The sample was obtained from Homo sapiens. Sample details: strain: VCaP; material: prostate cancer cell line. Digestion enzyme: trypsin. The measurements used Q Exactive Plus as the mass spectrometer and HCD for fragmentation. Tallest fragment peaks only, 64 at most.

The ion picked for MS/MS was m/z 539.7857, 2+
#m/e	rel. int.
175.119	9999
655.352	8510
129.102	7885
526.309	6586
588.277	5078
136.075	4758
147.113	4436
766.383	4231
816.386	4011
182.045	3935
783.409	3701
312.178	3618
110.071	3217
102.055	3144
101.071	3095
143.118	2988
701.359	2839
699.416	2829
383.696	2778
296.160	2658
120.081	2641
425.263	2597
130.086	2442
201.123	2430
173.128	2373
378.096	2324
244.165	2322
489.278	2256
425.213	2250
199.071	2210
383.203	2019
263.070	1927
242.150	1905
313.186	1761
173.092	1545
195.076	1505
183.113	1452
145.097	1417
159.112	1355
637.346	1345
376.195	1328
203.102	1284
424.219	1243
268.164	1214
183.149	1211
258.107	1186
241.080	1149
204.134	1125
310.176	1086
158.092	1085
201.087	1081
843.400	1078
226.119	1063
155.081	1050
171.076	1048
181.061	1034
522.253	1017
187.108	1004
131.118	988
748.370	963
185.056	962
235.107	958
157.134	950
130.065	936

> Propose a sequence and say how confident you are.
(pyro)-QALQETLHR
Confidence: 99%

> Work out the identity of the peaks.
175.119 = y1; 312.178 = y2; 425.263 = y3; 526.309 = y4; 655.352 = y5; 783.409 = y6; 296.160 = b3; 424.219 = b4; 158.092 = y1-NH3; 637.346 = y5-H2O; 766.383 = y6-NH3; 383.203 = y6-H2O^2; 383.696 = y6-NH3^2; 155.081 = a2; 268.164 = a3; 313.186 = internal ALQ; 101.071 = Q immonium; 102.055 = E immonium; 110.071 = H immonium
Probable co-eluting peptide: DM(ox)DLYSYR, charge 2, m/z 539.73; its peaks: 263.070 = b2; 378.096 = b3; 425.213 = y3; 588.277 = y4; 701.359 = y5; 816.386 = y6